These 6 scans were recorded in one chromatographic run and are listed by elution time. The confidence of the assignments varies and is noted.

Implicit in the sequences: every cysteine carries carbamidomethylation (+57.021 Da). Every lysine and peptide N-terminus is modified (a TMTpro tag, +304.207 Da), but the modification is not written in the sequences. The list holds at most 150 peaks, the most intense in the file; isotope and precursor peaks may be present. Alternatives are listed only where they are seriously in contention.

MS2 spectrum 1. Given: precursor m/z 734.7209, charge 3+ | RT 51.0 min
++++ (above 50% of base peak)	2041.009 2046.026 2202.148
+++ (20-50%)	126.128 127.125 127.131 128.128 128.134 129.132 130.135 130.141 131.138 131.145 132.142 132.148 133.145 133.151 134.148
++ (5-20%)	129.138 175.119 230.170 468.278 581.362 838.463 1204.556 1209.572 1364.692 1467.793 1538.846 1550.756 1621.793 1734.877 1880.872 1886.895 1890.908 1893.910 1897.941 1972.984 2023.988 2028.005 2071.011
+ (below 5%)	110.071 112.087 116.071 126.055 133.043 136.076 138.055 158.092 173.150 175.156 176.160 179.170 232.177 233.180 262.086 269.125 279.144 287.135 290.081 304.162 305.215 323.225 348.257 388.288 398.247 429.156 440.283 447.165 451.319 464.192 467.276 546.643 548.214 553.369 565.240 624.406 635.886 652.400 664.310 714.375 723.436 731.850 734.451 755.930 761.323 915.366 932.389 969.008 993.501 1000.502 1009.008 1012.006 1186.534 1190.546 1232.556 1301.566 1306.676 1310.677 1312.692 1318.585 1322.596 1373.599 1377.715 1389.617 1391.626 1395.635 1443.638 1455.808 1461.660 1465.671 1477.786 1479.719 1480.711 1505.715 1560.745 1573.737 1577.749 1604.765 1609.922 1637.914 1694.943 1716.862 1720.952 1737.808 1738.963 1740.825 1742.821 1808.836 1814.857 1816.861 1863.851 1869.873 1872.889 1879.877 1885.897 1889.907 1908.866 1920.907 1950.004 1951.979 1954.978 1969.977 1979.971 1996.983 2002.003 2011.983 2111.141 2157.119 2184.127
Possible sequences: {"YLAADKD(-18.01)GNVTCER": "85%", "another sequence or form": "15%"}
Modifications: dehydration on D7
Neutral mass: 2201.141 Da
What each peak is: imm R-17 112.087, reporter ion 126.128, reporter ion 127.125, reporter ion 127.131, reporter ion 128.128, reporter ion 128.134, reporter ion 129.132, reporter ion 129.138, reporter ion 130.135, reporter ion 130.141, reporter ion 131.138, reporter ion 131.145, reporter ion 132.142, reporter ion 132.148, imm C(cam) 133.043, reporter ion 133.145, reporter ion 133.151, reporter ion 134.148, imm Y 136.076, y1-17 158.092, y1 175.119, y2-17 287.135, y2 304.162, cleaved tag 305.215, a1 440.283, y3-17 447.165, y3 464.192, b1 468.278, y4-17 548.214, a2 553.369, y4 565.240, b2 581.362, a3 624.406, b6(2+) 635.886, b3 652.400, y5 664.310, b4 723.436, y10-17(2+) 731.850, y6-17 761.323, b5 838.463, y8-17 915.366, y8 932.389, y9 1364.692, y10 1479.719, y10 isotope 1480.711, b9 1538.846, y11 1550.756, y12-17 1604.765, a10 1609.922, y12 1621.793, b10 1637.914, y13-18 1716.862, b11-18 1720.952, y13 1734.877, b11 1738.963, precursor 2202.148

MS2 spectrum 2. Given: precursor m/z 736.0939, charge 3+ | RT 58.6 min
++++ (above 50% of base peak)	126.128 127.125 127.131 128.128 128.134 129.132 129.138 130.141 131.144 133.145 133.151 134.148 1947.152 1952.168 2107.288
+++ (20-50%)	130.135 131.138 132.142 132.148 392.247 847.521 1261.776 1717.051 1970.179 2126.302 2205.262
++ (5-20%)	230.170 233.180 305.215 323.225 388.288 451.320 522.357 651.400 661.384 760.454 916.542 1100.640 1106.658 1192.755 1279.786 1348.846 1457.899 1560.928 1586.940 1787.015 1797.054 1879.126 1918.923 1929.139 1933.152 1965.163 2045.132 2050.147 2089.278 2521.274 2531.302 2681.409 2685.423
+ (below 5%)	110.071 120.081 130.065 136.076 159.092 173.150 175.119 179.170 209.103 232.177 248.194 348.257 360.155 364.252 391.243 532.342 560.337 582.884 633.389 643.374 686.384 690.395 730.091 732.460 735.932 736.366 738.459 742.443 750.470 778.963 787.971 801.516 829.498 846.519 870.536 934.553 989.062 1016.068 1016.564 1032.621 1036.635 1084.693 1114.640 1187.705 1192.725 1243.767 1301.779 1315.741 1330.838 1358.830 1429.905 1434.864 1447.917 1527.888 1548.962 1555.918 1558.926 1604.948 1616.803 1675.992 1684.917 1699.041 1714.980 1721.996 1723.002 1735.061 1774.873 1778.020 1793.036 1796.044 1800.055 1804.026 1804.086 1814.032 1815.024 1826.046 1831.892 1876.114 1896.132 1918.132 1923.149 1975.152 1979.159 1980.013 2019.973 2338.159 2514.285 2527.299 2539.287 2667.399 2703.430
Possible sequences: {"SPATVKS(+79.97)PVEAK": "99%"}
Modifications: phosphorylation on S7
Neutral mass: 2205.260 Da
What each peak is: reporter ion 126.128, reporter ion 127.125, reporter ion 127.131, reporter ion 128.128, reporter ion 128.134, reporter ion 129.132, reporter ion 129.138, reporter ion 130.135, reporter ion 130.141, reporter ion 131.138, reporter ion 131.144, reporter ion 132.142, reporter ion 132.148, reporter ion 133.145, reporter ion 133.151, reporter ion 134.148, cleaved tag 305.215, a1 364.252, b1 392.247, y1 451.320, y2 522.357, a3 532.342, b3 560.337, y3-18 633.389, b4-18 643.374, y3 651.400, b4 661.384, precursor-18(3+) 730.091, y4-18 732.460, b5-18 742.443, y4 750.470, b5 760.454, internal PATVK 801.516, y5 847.521, y6-98 916.542, b6 1192.755, b7-98 1261.776, y7-98 1348.846, b8-98 1358.830, y8-98 1447.917, b9-98 1457.899, y8-18 1527.888, y9-98 1548.962, b10-98 1586.940, b10 1684.917, y11-98 1717.051, y11 1815.024

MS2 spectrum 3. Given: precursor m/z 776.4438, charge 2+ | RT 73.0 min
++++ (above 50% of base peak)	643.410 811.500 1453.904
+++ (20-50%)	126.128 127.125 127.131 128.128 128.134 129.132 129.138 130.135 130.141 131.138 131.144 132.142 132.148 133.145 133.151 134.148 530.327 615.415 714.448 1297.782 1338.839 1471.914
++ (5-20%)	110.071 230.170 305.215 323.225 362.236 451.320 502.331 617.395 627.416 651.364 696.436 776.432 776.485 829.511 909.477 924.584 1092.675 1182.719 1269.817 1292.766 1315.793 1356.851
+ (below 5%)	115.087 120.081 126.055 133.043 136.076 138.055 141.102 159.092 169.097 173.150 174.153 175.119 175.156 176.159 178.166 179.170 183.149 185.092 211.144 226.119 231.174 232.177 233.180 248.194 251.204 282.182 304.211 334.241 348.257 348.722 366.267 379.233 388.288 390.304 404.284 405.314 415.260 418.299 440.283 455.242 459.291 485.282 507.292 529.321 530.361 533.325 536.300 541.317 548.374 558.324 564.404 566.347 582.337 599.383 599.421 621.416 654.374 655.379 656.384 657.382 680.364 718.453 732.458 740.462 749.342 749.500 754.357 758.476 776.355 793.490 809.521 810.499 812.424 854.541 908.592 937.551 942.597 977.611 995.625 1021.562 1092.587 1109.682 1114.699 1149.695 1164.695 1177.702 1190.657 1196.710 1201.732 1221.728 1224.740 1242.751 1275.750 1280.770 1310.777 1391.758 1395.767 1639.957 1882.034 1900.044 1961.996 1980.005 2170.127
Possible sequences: {"GPALPPKS(+79.97)P": "95%"}
Modifications: phosphorylation on S8
Neutral mass: 1550.873 Da
What each peak is: reporter ion 126.128, reporter ion 127.125, reporter ion 127.131, reporter ion 128.128, reporter ion 128.134, reporter ion 129.132, reporter ion 129.138, reporter ion 130.135, reporter ion 130.141, reporter ion 131.138, reporter ion 131.144, reporter ion 132.142, reporter ion 132.148, reporter ion 133.145, reporter ion 133.151, reporter ion 134.148, internal PA-28 141.102, internal PA 169.097, internal LP-28 183.149, y2-98 185.092, internal LP 211.144, internal PAL 282.182, cleaved tag 305.215, a1 334.241, b1 362.236, internal PALP 379.233, y5(2+) 455.242, b2 459.291, a3 502.331, b3 530.327, internal PK 530.361, a4 615.415, y3-98 617.395, internal PPK 627.416, b4 643.410, y4-98 714.448, b5 740.462, y5-98 811.500, y4 812.424, internal PALPPK 908.592, y5 909.477, y6-98 924.584, y7-98 995.625, y8-98 1092.675, y8 1190.657, b7 1269.817, b8-98 1338.839

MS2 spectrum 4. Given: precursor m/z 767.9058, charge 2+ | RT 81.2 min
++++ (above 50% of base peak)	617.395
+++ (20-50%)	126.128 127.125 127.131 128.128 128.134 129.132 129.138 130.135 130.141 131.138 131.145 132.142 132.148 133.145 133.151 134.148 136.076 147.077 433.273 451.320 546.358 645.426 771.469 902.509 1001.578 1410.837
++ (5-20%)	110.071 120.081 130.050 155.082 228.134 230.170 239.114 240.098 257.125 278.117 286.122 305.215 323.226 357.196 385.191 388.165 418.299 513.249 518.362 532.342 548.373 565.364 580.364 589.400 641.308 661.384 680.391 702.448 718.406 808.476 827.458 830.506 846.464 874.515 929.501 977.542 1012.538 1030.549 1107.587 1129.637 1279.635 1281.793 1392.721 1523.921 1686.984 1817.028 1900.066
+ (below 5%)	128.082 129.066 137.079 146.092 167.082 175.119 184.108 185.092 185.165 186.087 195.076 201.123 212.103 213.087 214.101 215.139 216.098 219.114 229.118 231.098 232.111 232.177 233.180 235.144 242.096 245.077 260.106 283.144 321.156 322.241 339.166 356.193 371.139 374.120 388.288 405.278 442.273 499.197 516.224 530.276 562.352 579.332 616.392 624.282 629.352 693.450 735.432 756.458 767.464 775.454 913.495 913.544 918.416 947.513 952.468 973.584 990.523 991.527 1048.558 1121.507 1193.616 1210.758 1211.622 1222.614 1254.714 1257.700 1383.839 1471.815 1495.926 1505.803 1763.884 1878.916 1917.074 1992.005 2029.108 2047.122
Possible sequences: {"QLAPGMVQQMQ": "99%"}
Modifications: only the fixed ones
Neutral mass: 1533.797 Da
Peptide ends: one end was not made by the enzyme
What each peak is: reporter ion 126.128, reporter ion 127.125, reporter ion 127.131, reporter ion 128.128, reporter ion 128.134, y1-18 129.066, reporter ion 129.132, reporter ion 129.138, reporter ion 130.135, reporter ion 130.141, reporter ion 131.138, reporter ion 131.145, reporter ion 132.142, reporter ion 132.148, reporter ion 133.145, reporter ion 133.151, reporter ion 134.148, y1 147.077, y2-18 260.106, y2 278.117, internal PGM 286.122, cleaved tag 305.215, internal VQQ 356.193, internal PGMV 385.191, y3-18 388.165, a1 405.278, b1 433.273, internal PGMVQ 513.249, y4-18 516.224, a2 518.362, b2 546.358, a3 589.400, b3 617.395, internal PGMVQQ 641.308, b5 771.469, a6 874.515, b6 902.509, y8 918.416, a7 973.584, b7 1001.578, b8 1129.637, b9 1257.700

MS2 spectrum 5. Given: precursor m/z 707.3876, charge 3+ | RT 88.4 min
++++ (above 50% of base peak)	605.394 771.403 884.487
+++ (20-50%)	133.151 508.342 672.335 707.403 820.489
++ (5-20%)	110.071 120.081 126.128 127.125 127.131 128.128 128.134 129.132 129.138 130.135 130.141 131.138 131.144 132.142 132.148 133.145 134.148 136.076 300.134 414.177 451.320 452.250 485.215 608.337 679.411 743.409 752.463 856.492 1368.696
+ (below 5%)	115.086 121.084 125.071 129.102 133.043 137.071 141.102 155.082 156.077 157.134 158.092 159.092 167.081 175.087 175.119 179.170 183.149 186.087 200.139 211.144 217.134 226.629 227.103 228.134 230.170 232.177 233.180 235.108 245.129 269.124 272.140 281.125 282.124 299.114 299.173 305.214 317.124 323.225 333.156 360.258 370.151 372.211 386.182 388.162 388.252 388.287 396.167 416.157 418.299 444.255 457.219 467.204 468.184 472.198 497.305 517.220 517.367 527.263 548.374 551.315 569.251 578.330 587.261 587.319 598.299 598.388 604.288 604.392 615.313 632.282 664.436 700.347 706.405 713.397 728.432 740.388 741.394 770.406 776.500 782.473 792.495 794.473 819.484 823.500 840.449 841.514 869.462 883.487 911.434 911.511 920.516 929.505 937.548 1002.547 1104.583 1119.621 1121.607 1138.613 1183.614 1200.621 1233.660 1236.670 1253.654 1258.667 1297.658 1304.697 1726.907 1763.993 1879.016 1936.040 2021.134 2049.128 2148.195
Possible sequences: {"M(+15.99)YGVLPW(+15.99)NAFPGK": "70%", "M(+15.99)YGVLP(+15.99)WNAFPGK": "5%", "another sequence or form": "25%"}
The doubt is over which residue is modified.
Neutral mass: 2119.141 Da
What each peak is (best match): imm F 120.081, imm F isotope 121.084, reporter ion 126.128, reporter ion 127.125, reporter ion 127.131, reporter ion 128.128, reporter ion 128.134, reporter ion 129.132, reporter ion 129.138, reporter ion 130.135, reporter ion 130.141, reporter ion 131.138, reporter ion 131.144, reporter ion 132.142, reporter ion 132.148, reporter ion 133.145, reporter ion 133.151, reporter ion 134.148, imm Y 136.076, internal PG 155.082, internal NA-28 158.092, imm W 159.092, internal LP-28 183.149, internal NA 186.087, internal LP 211.144, internal FP-28 217.134, internal FP 245.129, internal PW(+15.99)-28 272.140, internal PW(+15.99) 300.134, cleaved tag 305.214, internal W(+15.99)N 317.124, internal NAF 333.156, internal W(+15.99)NA 388.162, internal PW(+15.99)N 414.177, y1 451.320, b1 452.250, internal PW(+15.99)NA 485.215, y2 508.342, internal LPW(+15.99)N 527.263, b2-64 551.315, a2 587.319, y3 605.394, b3-64 608.337, b2 615.313, internal PW(+15.99)NAF 632.282, b3 672.335, b4-64 707.403, a4 743.409, y4 752.463, b4 771.403, b5-64 820.489, y5 823.500, a5 856.492, b5 884.487, y6-17 920.516, y6 937.548, b7-64 1119.621, b7 1183.614, b8-64 1233.660, y8 1236.670, b8 1297.658, b9-64 1304.697, b9 1368.696

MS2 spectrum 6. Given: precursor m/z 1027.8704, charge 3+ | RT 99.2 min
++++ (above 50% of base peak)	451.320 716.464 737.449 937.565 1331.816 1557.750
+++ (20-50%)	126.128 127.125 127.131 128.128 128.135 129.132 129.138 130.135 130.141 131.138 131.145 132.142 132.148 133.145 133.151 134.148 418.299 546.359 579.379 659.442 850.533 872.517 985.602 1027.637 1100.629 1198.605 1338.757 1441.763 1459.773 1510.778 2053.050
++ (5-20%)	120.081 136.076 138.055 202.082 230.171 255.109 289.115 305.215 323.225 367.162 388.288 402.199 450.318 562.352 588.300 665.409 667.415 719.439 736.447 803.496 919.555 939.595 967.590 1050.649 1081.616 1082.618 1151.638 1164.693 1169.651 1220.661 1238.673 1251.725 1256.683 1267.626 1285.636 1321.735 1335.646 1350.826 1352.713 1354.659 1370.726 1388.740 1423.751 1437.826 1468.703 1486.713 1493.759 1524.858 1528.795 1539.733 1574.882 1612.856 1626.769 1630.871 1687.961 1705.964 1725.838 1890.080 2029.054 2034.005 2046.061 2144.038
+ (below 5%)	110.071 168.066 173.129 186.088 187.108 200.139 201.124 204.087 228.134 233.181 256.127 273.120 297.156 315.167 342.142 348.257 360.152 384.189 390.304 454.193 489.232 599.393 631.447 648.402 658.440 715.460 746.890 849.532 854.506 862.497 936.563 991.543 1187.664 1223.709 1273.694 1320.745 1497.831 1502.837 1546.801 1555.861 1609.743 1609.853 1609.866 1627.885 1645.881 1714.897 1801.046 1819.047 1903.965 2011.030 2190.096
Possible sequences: {"LQLGSS(+79.97)LDSSNASVSSNLSLASQK": "98%"}
Modifications: phosphorylation on S6
Neutral mass: 3080.589 Da
What each peak is: reporter ion 126.128, reporter ion 127.125, reporter ion 127.131, reporter ion 128.128, reporter ion 128.135, reporter ion 129.132, reporter ion 129.138, reporter ion 130.135, reporter ion 130.141, reporter ion 131.138, reporter ion 131.145, reporter ion 132.142, reporter ion 132.148, reporter ion 133.145, reporter ion 133.151, reporter ion 134.148, internal LS-28 173.129, internal NA 186.088, internal SV 187.108, internal NL-28 200.139, internal LS 201.124, internal SN 202.082, internal NL 228.134, internal SNA-18 255.109, internal SNA 273.120, internal SSN 289.115, internal SNL-18 297.156, cleaved tag 305.215, internal SNL 315.167, internal SSNA 360.152, a1 390.304, internal SSNL 402.199, b1 418.299, y1 451.320, b2 546.359, y2-17 562.352, y2 579.379, a3 631.447, y3-18 648.402, b3 659.442, b4 716.464, y4-18 719.439, y4 737.449, b5 803.496, y5 850.533, b6-98 872.517, y6-18 919.555, y6 937.565, b7-98 985.602, y7 1050.649, b8-98 1100.629, y8 1164.693, b9-98 1187.664, b8 1198.605, y9 1251.725, b9-18 1267.626, b9 1285.636, y10-18 1320.745, y10-17 1321.735, y10 1338.757, b10-18 1354.659, b11-98 1388.740, y11 1437.826, b12-98 1459.773, b11-18 1468.703, b11 1486.713, y12 1524.858, b12-18 1539.733, b13-98 1546.801, b12 1557.750, b13-18 1626.769, b14-98 1645.881, b14-18 1725.838

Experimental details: Sampled organism(s): Rattus norvegicus. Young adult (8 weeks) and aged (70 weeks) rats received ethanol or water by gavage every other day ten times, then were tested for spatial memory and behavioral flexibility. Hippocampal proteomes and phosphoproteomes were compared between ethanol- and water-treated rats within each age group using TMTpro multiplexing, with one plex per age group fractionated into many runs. Experimental condition: material: hippocampus; time: young adult (8 weeks old at start); tmt mix: ethanol gavage and water gavage rats; fraction: 3. Enzymatic digestion was performed using trypsin. The instrument used was Q Exactive HF.